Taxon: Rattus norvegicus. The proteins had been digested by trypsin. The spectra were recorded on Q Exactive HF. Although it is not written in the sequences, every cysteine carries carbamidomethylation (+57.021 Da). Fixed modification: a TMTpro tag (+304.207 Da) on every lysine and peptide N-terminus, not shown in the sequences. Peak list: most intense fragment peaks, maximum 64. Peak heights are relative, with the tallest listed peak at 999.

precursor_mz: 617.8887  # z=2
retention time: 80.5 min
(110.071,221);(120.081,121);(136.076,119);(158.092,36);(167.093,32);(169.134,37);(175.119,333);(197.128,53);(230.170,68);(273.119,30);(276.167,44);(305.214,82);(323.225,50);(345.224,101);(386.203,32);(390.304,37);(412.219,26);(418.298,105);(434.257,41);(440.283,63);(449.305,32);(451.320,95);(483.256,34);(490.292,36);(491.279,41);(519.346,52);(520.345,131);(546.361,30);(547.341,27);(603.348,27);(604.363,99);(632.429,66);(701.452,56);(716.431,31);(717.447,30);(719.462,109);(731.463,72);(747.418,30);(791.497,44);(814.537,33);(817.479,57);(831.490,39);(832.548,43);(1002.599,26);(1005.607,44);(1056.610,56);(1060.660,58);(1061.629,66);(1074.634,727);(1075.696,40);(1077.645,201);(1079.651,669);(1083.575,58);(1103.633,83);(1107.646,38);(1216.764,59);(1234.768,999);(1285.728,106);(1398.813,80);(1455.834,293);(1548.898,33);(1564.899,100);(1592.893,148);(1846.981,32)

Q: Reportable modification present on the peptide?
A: No, none.

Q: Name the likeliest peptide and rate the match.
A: LTLSILDR
How sure: confident, 99%

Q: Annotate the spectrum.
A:
y1-NH3+	158.09
y1+	175.12
y2-NH3+	273.12
tag ion	305.21
y3-NH3+	386.20
a1+	390.30
b1+	418.30
b2+	519.35
y5+	603.35
b3+	632.43
b4-H2O+	701.45
y6+	716.43
b4+	719.46
b5-H2O+	814.54
y7+	817.48
b5+	832.55
b7+	1060.66
precursor+	1234.77

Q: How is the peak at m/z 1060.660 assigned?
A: At m/z 1060.660 the ion is b7+, which denotes the first 7 residues (LTLSILD), charge 1+.

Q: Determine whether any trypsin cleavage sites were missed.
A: None present.